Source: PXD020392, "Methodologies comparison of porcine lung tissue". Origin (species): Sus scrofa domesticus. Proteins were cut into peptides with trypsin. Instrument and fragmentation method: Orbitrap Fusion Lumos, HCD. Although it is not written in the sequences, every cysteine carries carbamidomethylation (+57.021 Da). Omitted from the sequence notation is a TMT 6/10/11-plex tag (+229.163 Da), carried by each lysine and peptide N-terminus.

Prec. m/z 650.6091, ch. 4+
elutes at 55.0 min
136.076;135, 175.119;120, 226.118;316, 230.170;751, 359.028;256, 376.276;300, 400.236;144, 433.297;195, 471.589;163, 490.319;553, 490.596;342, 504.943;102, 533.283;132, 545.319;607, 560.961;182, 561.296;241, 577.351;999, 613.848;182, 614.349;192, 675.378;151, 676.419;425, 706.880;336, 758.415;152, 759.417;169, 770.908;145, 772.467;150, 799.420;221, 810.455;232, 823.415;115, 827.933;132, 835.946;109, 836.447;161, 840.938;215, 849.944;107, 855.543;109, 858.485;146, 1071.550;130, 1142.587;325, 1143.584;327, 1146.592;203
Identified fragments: 376.276 -> y1, 433.297 -> y2, 490.319 -> y3, 577.351 -> y4, 676.419 -> y5, 545.319 -> b6 2+, 613.848 -> b7 2+, 706.880 -> b9 2+, 471.589 -> b9 3+, 490.596 -> b10 3+, 770.908 -> b11 2+, 799.420 -> b12 2+, 533.283 -> b12 3+, 849.944 -> b13 2+, 840.938 -> b13-H2O 2+, 226.118 -> internal PQ, 230.170 -> tag ion, 614.349 -> b7 2+ M+1
Top hit: TTANKN[Deamidated]HADGAGTPQVSGGK, probability 60%; TTAN[Deamidated]KNHADGAGTPQVSGGK, probability 35%